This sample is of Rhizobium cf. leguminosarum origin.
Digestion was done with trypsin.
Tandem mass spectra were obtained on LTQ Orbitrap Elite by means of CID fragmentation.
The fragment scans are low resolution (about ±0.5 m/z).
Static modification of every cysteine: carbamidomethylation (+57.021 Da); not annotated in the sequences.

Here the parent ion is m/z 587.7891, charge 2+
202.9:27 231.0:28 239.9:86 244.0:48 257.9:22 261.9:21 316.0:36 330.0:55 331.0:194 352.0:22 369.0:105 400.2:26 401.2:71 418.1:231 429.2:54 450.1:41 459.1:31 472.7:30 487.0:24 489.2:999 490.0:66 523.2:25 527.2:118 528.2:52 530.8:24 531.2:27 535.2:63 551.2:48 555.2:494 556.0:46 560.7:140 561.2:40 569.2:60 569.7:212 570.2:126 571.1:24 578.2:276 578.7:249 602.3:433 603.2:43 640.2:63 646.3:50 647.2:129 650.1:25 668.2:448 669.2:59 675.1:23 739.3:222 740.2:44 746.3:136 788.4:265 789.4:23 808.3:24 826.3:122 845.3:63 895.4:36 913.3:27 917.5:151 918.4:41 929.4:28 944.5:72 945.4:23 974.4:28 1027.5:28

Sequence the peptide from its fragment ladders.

The 2+ precursor at m/z 587.7891 corresponds to a neutral mass of 1173.564 Da.

The y ladder begins at 19.018 (water plus a proton) and is read from the C-terminus:
y2 244.0: +225.0 = a gap that may be K/Q + P (this step gives no order)
y3 331.0: +87.0 = S
y4 418.1: +87.1 = S
y5 489.2: +71.1 = A
y6 602.3: +113.1 = L/I
y7 788.4: +186.1 = W
y8 917.5: +129.1 = E
What is left from the last y ion to MH+: 257.1 = a gap that may be A + W, or C(+57.02) + P, or E + K/Q, or R + T (this step gives no order)

These singly charged ions give only part of the sequence: [257.1]EWLASS[225.0]. Any L could be I.

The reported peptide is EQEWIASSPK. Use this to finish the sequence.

The gap of 257.1 is EQ, calculated 257.101.
The gap of 225.0 is PK, calculated 225.148.
The peptide's calculated mass is 1173.567 Da.

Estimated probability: 99%
Ion assignments: [(244.0, "y2 +PK"), (331.0, "y3 +S"), (418.1, "y4 +S"), (489.2, "y5 +A"), (602.3, "y6 +I"), (788.4, "y7 +W"), (917.5, "y8 +E"), (523.2, "y9^2 +Q"), (400.2, "y4-H2O"), (401.2, "y4-NH3"), (1027.5, "y9-H2O"), (239.9, "b2-H2O"), (369.0, "b3-H2O"), (555.2, "b4-H2O"), (668.2, "b5-H2O"), (739.3, "b6-H2O"), (826.3, "b7-H2O"), (913.3, "b8-H2O"), (578.7, "p-H2O^2"), (490.0, "y5 iso1"), (556.0, "b4-H2O iso1"), (603.2, "y6 iso1"), (789.4, "y7 iso1"), (918.4, "y8 iso1")]